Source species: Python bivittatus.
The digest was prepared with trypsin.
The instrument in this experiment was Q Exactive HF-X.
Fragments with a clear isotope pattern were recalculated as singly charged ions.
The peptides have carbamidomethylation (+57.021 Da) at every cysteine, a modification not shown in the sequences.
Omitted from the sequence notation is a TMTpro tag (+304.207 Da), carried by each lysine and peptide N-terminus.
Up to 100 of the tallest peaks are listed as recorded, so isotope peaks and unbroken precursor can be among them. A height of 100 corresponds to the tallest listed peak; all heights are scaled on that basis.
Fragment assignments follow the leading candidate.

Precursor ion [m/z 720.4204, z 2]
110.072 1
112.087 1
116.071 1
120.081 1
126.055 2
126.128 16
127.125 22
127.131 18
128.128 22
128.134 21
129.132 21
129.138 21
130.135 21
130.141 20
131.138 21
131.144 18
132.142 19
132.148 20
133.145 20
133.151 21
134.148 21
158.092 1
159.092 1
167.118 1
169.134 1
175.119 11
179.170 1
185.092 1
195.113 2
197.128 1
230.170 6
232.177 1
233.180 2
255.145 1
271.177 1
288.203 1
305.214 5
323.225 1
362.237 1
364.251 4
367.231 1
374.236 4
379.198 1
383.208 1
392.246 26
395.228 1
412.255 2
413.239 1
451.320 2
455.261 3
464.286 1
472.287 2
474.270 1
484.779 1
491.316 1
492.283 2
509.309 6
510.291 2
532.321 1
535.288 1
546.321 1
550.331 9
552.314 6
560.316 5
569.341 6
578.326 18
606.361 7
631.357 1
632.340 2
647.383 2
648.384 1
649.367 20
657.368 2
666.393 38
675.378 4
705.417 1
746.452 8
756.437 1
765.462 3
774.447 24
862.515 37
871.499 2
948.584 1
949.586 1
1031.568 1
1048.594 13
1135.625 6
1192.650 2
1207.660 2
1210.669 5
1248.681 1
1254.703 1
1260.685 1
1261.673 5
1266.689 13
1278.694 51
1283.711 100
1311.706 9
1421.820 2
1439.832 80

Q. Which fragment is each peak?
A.
175.119 y(1) +R
288.203 y(2) +L
472.287 y(4) +PS
569.341 y(5) +P
666.393 y(6) +P
765.462 y(7) +V
862.515 y(8) +P
1048.594 y(9) +W
392.246 b(1) +S
578.326 b(2) +W
675.378 b(3) +P
774.447 b(4) +V
871.499 b(5) +P
158.092 y(1)-NH3
271.177 y(2)-NH3
455.261 y(4)-NH3
552.314 y(5)-NH3
649.367 y(6)-NH3
1031.568 y(9)-NH3
560.316 b(2)-H2O
657.368 b(3)-H2O
756.437 b(4)-H2O
364.251 a(1)
550.331 a(2)
647.383 a(3)
746.452 a(4)
1439.832 precursor
167.118 PP-CO internal
169.134 PV-CO internal
185.092 PS internal
195.113 PP internal
197.128 PV internal
379.198 PPPS internal
383.208 WPV internal
395.228 PPSL internal
492.283 PPPSL internal
112.087 immonium R-NH3
159.092 immonium W
305.214 cleaved tag
126.128 reporter ion
127.125 reporter ion
127.131 reporter ion
128.128 reporter ion
128.134 reporter ion
129.132 reporter ion
129.138 reporter ion
130.135 reporter ion
130.141 reporter ion
131.138 reporter ion
131.144 reporter ion
132.142 reporter ion
132.148 reporter ion
133.145 reporter ion
133.151 reporter ion
134.148 reporter ion
648.384 a(3) M+1

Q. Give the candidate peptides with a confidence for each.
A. SWPVPPPSLR [99%]

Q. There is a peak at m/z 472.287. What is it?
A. Identity of m/z 472.287: y(4) - the last 4 residues (PSLR), charge 1+.

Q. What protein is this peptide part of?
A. Unconventional myosin-Ic (MYO1C, A0A9F2R652), residues 798 to 807.

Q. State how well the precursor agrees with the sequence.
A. By calculation the m/z is 720.4201, which means an error of +0.4 ppm.

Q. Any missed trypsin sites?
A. None.